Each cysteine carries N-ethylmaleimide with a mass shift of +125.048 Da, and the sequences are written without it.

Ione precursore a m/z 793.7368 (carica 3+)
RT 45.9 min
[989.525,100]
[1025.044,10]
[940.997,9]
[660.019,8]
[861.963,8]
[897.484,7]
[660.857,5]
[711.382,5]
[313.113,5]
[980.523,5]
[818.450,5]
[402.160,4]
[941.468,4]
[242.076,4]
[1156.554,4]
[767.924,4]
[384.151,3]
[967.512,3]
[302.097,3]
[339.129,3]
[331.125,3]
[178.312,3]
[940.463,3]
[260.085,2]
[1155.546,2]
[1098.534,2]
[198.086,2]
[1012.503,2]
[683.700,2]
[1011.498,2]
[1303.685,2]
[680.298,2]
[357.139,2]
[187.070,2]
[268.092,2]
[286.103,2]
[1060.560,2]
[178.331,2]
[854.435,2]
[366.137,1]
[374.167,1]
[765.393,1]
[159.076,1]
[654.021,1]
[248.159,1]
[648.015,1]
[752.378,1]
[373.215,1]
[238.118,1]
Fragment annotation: 159.076 [internal SA]; 242.076 [b3-H2O]; 260.085 [b3]; 313.113 [b4-H2O]; 331.125 [b4]; 373.215 [y3]; 374.167 [a5]; 384.151 [b5-H2O]; 402.160 [b5]; 660.857 [y13^2]; 711.382 [y14^2]; 767.924 [y15^2]; 818.450 [y16^2]; 861.963 [y17^2]; 897.484 [y18^2]; 940.997 [y19^2]; 980.523 [y20-H2O^2]; 989.525 [y20^2]; 1025.044 [y21^2]; 1060.560 [y22^2]; 1156.554 [b13]; 1303.685 [y13-NH3]
Candidates:
* DGSAAPSASTLTPANGLGPNARPTR - 0.99
Theoretical neutral mass: 2378.1938 Da | Mass error: -2.2 ppm | Matched intensity: 77% | Bonds covered: 12 of 24 | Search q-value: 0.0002

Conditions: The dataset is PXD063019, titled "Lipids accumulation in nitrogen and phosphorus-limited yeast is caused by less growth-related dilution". Species in the dataset: Yarrowia lipolytica and Rhodotorula toruloides. The sample: strain: IFO0880; material: cells; method: label-free data-dependent acquisition, Orbitrap Fusion Lumos. Digest: trypsin. The method of fragmentation was HCD.